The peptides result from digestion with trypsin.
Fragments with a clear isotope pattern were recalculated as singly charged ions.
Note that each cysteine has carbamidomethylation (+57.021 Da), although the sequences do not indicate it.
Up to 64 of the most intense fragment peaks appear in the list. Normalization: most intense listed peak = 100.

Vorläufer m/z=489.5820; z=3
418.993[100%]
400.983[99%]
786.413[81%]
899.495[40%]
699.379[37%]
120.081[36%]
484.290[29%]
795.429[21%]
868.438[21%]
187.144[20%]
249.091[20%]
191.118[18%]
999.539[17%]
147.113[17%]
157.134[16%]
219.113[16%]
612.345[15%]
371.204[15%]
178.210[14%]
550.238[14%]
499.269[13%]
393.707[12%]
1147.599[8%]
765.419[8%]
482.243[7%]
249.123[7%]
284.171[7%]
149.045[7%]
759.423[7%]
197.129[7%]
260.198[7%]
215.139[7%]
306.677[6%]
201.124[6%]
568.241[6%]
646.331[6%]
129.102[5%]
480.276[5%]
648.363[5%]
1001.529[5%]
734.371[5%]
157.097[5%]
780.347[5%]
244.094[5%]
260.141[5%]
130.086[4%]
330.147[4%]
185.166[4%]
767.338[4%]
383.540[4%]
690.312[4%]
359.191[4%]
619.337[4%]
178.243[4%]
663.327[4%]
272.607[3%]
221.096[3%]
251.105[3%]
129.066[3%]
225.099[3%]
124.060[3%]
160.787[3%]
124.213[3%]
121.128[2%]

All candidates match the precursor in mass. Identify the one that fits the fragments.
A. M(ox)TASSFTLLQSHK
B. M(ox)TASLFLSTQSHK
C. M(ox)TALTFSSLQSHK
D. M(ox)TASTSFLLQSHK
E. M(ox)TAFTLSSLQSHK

Result: E, M(ox)TAFTLSSLQSHK. Counting the matched b and y ions gives 8 for A, 6 for B, 11 for C, 9 for D and 13 for E.

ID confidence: 0.99
Peak identities: 120.08 = imm. F; 129.10 = y1-18; 130.09 = y1-17; 147.11 = y1; 221.10 = a2; 249.09 = b2; 284.17 = y2; 306.68 = y5^2; 371.20 = y3; 393.71 = y7^2; 482.24 = y4-17; 499.27 = y4; 550.24 = b5-18; 568.24 = b5; 612.35 = y5; 663.33 = b6-18; 699.38 = y6; 786.41 = y7; 899.50 = y8; 1147.60 = y10